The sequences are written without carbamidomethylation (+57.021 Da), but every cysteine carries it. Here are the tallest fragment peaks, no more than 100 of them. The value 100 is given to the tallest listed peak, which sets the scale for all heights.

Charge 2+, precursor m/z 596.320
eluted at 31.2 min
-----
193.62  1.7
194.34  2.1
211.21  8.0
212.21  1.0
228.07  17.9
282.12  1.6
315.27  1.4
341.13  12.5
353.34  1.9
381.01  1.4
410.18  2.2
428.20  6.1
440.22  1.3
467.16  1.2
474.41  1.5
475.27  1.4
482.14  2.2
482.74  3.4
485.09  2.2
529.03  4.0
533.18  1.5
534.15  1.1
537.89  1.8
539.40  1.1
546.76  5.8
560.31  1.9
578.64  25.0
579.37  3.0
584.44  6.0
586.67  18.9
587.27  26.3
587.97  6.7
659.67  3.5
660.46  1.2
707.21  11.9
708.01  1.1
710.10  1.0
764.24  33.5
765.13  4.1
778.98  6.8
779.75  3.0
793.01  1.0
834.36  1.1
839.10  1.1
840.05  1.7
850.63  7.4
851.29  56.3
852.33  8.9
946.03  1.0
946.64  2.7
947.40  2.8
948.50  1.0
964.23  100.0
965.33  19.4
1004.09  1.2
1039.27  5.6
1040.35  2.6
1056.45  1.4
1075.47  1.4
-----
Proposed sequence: VQLSGPQEAEK(+6)
Confidence in the match: 99%
Could also be: none found
From protein: COP9 signalosome complex subunit 3 (Cops3, O88543) | Protein positions: 326-336 | Taxon: Mus musculus | Precursor neutral mass: 1190.625 Da | Stretches of unproven order: P6-Q7, E8-E10
Peak identities:
228.07 b2
341.13 b3
410.18 b4-H2O
428.20 b4
482.14 y4
482.74 y9^2+
485.09 b5
546.76 y10^2+
587.27 p-H2O^2+
707.21 y6
708.01 y6 isotope
764.24 y7
765.13 y7 isotope
851.29 y8
852.33 y8 isotope
947.40 y9-NH3
948.50 y9-NH3 isotope
964.23 y9
965.33 y9 isotope
1039.27 b10
1040.35 b10 isotope

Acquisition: The sample originates from Mus musculus. Recorded for this sample: strain: TtT/GF; material: cultured cells; silac mix: vehicle (light) and SB431542 TGFβ receptor I inhibitor (heavy); fraction: fraction 4. Protease for the digest: trypsin. Tandem mass spectra were obtained on LTQ Orbitrap. Fragment tolerance: 0.5 m/z.